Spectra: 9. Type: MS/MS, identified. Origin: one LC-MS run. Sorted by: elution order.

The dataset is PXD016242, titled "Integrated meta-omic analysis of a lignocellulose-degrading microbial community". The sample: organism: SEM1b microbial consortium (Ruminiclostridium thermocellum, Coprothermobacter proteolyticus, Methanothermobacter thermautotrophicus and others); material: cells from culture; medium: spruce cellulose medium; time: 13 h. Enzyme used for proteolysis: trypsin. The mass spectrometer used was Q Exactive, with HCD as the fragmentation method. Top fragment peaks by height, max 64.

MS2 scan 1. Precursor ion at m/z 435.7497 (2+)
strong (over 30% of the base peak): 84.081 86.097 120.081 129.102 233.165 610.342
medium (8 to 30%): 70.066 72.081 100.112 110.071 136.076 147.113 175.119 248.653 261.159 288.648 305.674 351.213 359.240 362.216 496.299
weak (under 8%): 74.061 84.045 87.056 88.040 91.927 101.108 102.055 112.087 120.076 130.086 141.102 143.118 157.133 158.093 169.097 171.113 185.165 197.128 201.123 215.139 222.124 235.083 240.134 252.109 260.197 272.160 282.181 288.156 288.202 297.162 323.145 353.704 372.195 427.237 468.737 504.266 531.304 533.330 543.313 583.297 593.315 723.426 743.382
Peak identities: {"y1": 175.12, "y2": 288.20, "y3": 359.24, "y4": 496.30, "y4²⁺": 248.65, "y5": 610.34, "y5²⁺": 305.67, "y6": 723.43, "y6²⁺": 362.22, "b2": 261.16, "b5": 583.30, "y1-NH3": 158.09, "y5-NH3": 593.32, "y5-NH3²⁺": 297.16, "y6-NH3²⁺": 353.70, "a2": 233.17, "p-NH3²⁺": 427.24, "internal-NH": 252.11, "internal-NHA": 323.15, "immonium L/I": 86.10, "immonium N": 87.06, "immonium H": 110.07, "immonium R-NH3": 112.09, "immonium F": 120.08}
Best candidate: FLNHALR
Conf.: 0.99
Elemental formula: C40H63N13O9; Monoisotopic mass: 869.4872 Da; Protein's organism: Acetivibrio thermocellus; Stretches of unproven order: none

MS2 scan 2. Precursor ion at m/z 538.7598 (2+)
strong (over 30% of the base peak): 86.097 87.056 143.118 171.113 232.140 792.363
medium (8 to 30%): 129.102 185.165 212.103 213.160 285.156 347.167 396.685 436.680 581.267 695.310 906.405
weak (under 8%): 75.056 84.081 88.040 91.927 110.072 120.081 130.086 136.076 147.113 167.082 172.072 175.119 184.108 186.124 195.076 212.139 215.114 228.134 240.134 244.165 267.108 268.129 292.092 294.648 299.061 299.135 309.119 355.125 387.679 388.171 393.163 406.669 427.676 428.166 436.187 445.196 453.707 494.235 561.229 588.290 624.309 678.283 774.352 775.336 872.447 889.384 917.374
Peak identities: {"y1": 175.12, "y2": 232.14, "y3": 347.17, "y4": 494.24, "y5": 581.27, "y6": 695.31, "y7": 792.36, "y7²⁺": 396.69, "y8": 906.41, "y8²⁺": 453.71, "b2": 171.11, "b3": 285.16, "y2-NH3": 215.11, "y6-NH3": 678.28, "y7-H2O": 774.35, "y7-NH3": 775.34, "y7-H2O²⁺": 387.68, "y7-NH3²⁺": 388.17, "y8-NH3": 889.38, "y8-NH3²⁺": 445.20, "b3-NH3": 268.13, "a2": 143.12, "internal-NP-CO": 184.11, "internal-NP": 212.10, "internal-IN": 228.13, "internal-PNS": 299.14, "internal-PNSFD": 561.23, "immonium L/I": 86.10, "immonium N": 87.06, "immonium D": 88.04, "immonium F": 120.08}
Best candidate: GINPNSFDGR
Conf.: 0.99
Elemental formula: C45H69N15O16; Monoisotopic mass: 1075.5047 Da; Protein's organism: Thermoclostridium stercorarium; Stretches of unproven order: G1-I2

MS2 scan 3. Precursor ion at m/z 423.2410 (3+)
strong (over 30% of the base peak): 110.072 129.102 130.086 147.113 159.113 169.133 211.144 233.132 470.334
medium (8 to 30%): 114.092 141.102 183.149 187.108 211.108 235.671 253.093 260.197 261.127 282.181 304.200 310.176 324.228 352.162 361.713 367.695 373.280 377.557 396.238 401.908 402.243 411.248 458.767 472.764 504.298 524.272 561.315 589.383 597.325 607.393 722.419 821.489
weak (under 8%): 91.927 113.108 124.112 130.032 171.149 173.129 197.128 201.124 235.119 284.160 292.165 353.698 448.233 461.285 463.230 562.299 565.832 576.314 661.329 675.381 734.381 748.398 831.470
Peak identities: {"y1": 147.11, "y2": 260.20, "y3": 373.28, "y4": 470.33, "y4²⁺": 235.67, "y5": 607.39, "y5²⁺": 304.20, "y6": 722.42, "y6²⁺": 361.71, "y7": 821.49, "y7²⁺": 411.25, "y9²⁺": 504.30, "b2": 261.13, "b6": 661.33, "y1-H2O": 129.10, "y1-NH3": 130.09, "y7-H2O²⁺": 402.24, "b2-CH4SO": 197.13, "b3-CH4SO": 284.16, "b6-CH4SO": 597.33, "b7-CH4SO": 734.38, "a2": 233.13, "p-CH4SO³⁺": 401.91, "internal-SV-CO": 159.11, "internal-LS-CO": 173.13, "internal-PL-CO": 183.15, "internal-SV": 187.11, "internal-LS": 201.12, "internal-PL": 211.14, "internal-HP": 235.12, "internal-DH": 253.09, "internal-PLI": 324.23, "internal-VDH": 352.16, "internal-HPLI": 461.29, "internal-DHPL": 463.23, "immonium H": 110.07}
Best candidate: M(+15.99)LSVVDHPLIK
Conf.: 0.99
Elemental formula: C57H98N14O16S; Monoisotopic mass: 1266.7006 Da; Protein's organism: Coprothermobacter proteolyticus; Stretches of unproven order: M1-L2, S3-V4

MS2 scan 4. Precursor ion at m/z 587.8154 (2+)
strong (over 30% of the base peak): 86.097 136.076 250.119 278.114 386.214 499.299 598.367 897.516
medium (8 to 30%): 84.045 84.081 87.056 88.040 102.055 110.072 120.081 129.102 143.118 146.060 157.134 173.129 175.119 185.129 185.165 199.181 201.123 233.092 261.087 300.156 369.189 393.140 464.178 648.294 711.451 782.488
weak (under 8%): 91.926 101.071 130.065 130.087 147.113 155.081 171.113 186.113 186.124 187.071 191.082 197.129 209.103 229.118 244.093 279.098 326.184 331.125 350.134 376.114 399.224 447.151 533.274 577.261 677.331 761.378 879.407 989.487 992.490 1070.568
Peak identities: {"y1": 175.12, "y4": 386.21, "y5": 499.30, "y6": 598.37, "y7": 711.45, "y8": 782.49, "y9": 897.52, "b2": 278.11, "b3": 393.14, "b4": 464.18, "b5": 577.26, "y4-NH3": 369.19, "b2-NH3": 261.09, "b3-NH3": 376.11, "b4-NH3": 447.15, "a1": 87.06, "a2": 250.12, "internal-PG": 155.08, "internal-AL-CO": 157.13, "internal-AL": 185.13, "internal-DA": 187.07, "internal-YD": 279.10, "internal-DAL": 300.16, "internal-YDA": 350.13, "internal-DALV": 399.22, "immonium L/I": 86.10, "immonium D": 88.04, "immonium Y": 136.08}
Best candidate: NYDALVIPGGR
Conf.: 0.99
Elemental formula: C52H83N15O16; Monoisotopic mass: 1173.6142 Da; Protein's organism: Acetivibrio thermocellus; Stretches of unproven order: N1-Y2, P8-G10

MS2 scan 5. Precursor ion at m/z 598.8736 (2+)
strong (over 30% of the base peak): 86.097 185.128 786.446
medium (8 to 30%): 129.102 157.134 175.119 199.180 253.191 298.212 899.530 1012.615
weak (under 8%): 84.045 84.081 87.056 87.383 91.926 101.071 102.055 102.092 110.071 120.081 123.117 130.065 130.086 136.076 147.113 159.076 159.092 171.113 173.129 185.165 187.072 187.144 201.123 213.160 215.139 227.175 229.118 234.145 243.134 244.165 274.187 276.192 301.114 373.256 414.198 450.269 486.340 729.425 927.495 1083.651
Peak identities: {"y1": 175.12, "y2": 274.19, "y3": 373.26, "y4": 486.34, "y6": 729.43, "y7": 786.45, "y8": 899.53, "y8²⁺": 450.27, "y9": 1012.62, "y10": 1083.65, "b2": 185.13, "b3": 298.21, "a2": 157.13, "internal-GE-CO": 159.08, "internal-LG": 171.11, "internal-IV-CO": 185.17, "internal-GE": 187.07, "internal-LL-CO": 199.18, "internal-IV": 213.16, "internal-LL": 227.18, "internal-GEN": 301.11, "internal-LGEN": 414.20, "immonium E-H2O": 84.05, "immonium L/I": 86.10, "immonium N": 87.06, "immonium E": 102.06}
Best candidate: IALLGENIVVR
Conf.: 0.99
Elemental formula: C54H97N15O15; Monoisotopic mass: 1195.7289 Da; Protein's organism: Coprothermobacter proteolyticus; Stretches of unproven order: E6-N7

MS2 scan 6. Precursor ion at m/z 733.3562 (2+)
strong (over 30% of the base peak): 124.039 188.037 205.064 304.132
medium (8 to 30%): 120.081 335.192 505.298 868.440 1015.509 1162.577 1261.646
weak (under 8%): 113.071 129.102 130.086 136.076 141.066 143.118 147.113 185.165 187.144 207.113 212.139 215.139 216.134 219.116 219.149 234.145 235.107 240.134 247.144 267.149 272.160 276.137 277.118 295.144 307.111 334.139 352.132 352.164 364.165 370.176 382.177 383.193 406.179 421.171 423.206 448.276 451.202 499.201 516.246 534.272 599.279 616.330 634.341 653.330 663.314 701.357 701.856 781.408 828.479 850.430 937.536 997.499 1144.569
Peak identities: {"y1": 147.11, "y2": 234.15, "y3": 335.19, "y4": 448.28, "y5": 505.30, "y6": 634.34, "y7": 781.41, "y8": 868.44, "y9": 1015.51, "y10": 1162.58, "y11": 1261.65, "b2": 205.06, "b3": 304.13, "b4": 451.20, "y1-H2O": 129.10, "y1-NH3": 130.09, "y2-H2O": 216.13, "y6-H2O": 616.33, "y8-H2O": 850.43, "y9-H2O": 997.50, "y10-H2O": 1144.57, "b2-CH4SO": 141.07, "b3-CH4SO": 240.13, "b5-CH4SO": 534.27, "a3": 276.14, "a4": 423.21, "p-CH4SO²⁺": 701.36, "internal-LT-CO": 187.14, "internal-FS-CO": 207.11, "internal-LT": 215.14, "internal-VF-CO": 219.15, "internal-FS": 235.11, "internal-VF": 247.14, "internal-FF-CO": 267.15, "internal-GLT": 272.16, "internal-FE": 277.12, "internal-FF": 295.14, "internal-FEG": 334.14, "internal-FFS-H2O": 364.17, "internal-FFS": 382.18, "internal-SFEG": 421.17, "immonium F": 120.08, "p-CH4SO²⁺ isotope": 701.86}
Best candidate: GM(+15.99)VFFSFEGLTSK
Conf.: 0.99
Elemental formula: C68H100N14O20S; Monoisotopic mass: 1464.6959 Da; Protein's organism: Coprothermobacter proteolyticus; Stretches of unproven order: G1-M2

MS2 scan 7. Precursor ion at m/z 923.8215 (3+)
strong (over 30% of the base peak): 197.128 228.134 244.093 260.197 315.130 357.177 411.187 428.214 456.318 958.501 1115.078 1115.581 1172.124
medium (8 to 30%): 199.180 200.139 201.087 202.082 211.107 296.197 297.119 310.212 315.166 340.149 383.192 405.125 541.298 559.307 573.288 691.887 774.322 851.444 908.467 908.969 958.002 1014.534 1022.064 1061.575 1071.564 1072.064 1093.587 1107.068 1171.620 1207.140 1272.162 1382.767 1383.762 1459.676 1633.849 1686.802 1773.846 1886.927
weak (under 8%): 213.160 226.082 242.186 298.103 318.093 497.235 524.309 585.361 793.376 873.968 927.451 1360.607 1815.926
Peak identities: {"y2": 260.20, "y4": 456.32, "y5": 585.36, "y12": 1382.77, "y12²⁺": 691.89, "y15²⁺": 851.44, "y16": 1815.93, "y16²⁺": 908.47, "y17²⁺": 958.00, "y18²⁺": 1014.53, "y19²⁺": 1071.56, "y20²⁺": 1115.08, "y21²⁺": 1171.62, "y22²⁺": 1207.14, "b2": 228.13, "b3": 357.18, "b4": 428.21, "b5": 541.30, "y2-H2O": 242.19, "b2-NH3": 211.11, "b3-NH3": 340.15, "b4-NH3": 411.19, "a2": 200.14, "internal-PV": 197.13, "internal-EA": 201.09, "internal-SN": 202.08, "internal-IV": 213.16, "internal-NE-H2O": 226.08, "internal-NE": 244.09, "internal-NEA-H2O": 297.12, "internal-PVL": 310.21, "internal-NEA": 315.13, "internal-ISN": 315.17, "y16²⁺ isotope": 908.97, "y17²⁺ isotope": 958.50, "y19²⁺ isotope": 1072.06, "y20²⁺ isotope": 1115.58, "y21²⁺ isotope": 1172.12, "y12 isotope": 1383.76}
Best candidate: INEAISNIVNGFDGVREENLEPVLK
Conf.: 0.99
Elemental formula: C121H197N33O41; Monoisotopic mass: 2768.4345 Da; Protein's organism: Acetivibrio thermocellus; Stretches of unproven order: I1-N2, G11-D13, G14-L20, P22-V23, L24-K25

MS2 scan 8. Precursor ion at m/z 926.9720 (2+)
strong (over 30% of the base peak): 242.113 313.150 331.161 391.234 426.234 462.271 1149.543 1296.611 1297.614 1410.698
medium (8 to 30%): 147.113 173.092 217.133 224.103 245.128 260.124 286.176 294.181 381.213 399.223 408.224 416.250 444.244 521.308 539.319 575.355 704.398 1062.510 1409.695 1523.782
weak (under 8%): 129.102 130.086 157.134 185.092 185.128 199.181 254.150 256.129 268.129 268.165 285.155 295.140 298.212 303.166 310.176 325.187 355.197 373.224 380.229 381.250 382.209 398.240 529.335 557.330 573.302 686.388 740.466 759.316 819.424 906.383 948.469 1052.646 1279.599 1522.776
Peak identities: {"y1": 147.11, "y2": 294.18, "y3": 391.23, "y4": 462.27, "y5": 575.36, "y7": 819.42, "y8": 948.47, "y9": 1062.51, "y11": 1296.61, "y12": 1409.70, "y13": 1522.78, "b3": 260.12, "b4": 331.16, "b5": 444.24, "b6": 557.33, "b7": 704.40, "b11": 1149.54, "y1-H2O": 129.10, "y1-NH3": 130.09, "y3-H2O": 373.22, "b3-H2O": 242.11, "b4-H2O": 313.15, "b5-H2O": 426.23, "b6-H2O": 539.32, "b7-H2O": 686.39, "a4": 303.17, "a5": 416.25, "a6": 529.34, "internal-AL-CO": 157.13, "internal-TA": 173.09, "internal-AL": 185.13, "internal-PF-CO": 217.13, "internal-PF": 245.13, "internal-TAL-H2O": 268.17, "internal-TAL": 286.18, "internal-ALL": 298.21, "y11 isotope": 1297.61, "y12 isotope": 1410.70}
Best candidate: GTTALLFSNEDELAPFK
Conf.: 0.99
Elemental formula: C84H129N19O28; Monoisotopic mass: 1851.9254 Da; Protein's organism: Coprothermobacter proteolyticus; Stretches of unproven order: G1-T3

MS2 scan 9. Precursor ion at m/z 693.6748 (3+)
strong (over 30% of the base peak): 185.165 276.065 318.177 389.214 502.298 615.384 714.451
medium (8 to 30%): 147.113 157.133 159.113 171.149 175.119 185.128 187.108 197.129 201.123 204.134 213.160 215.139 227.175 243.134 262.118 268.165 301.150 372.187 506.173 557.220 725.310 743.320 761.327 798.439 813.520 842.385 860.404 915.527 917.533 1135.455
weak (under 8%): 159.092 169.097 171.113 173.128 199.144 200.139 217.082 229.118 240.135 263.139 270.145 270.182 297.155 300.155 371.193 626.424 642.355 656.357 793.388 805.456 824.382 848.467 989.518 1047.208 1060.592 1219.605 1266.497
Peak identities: {"y1": 147.11, "y2": 204.13, "y3": 318.18, "y4": 389.21, "y5": 502.30, "y6": 615.38, "y7": 714.45, "y8": 813.52, "b2": 187.11, "b8": 761.33, "b9": 860.40, "b11": 1135.46, "b12": 1266.50, "y3-NH3": 301.15, "y4-NH3": 372.19, "b2-H2O": 169.10, "b3-H2O": 268.17, "b8-H2O": 743.32, "b9-H2O": 842.39, "a2": 159.11, "internal-LA-CO": 157.13, "internal-VV-CO": 171.15, "internal-LA": 185.13, "internal-VI-CO": 185.17, "internal-VV": 199.14, "internal-VI": 213.16, "internal-DT": 217.08, "internal-IL": 227.18, "internal-C(+57.02)D": 276.07, "internal-VC(+57.02)DM": 506.17}
Best candidate: VSVDGDTSVC(+57.02)DMVVILANGK
Conf.: 0.99
Elemental formula: C86H147N23O32S2; Monoisotopic mass: 2078.0024 Da; Protein's organism: Acetivibrio thermocellus; Stretches of unproven order: V1-S2, V3-S8, C10-D11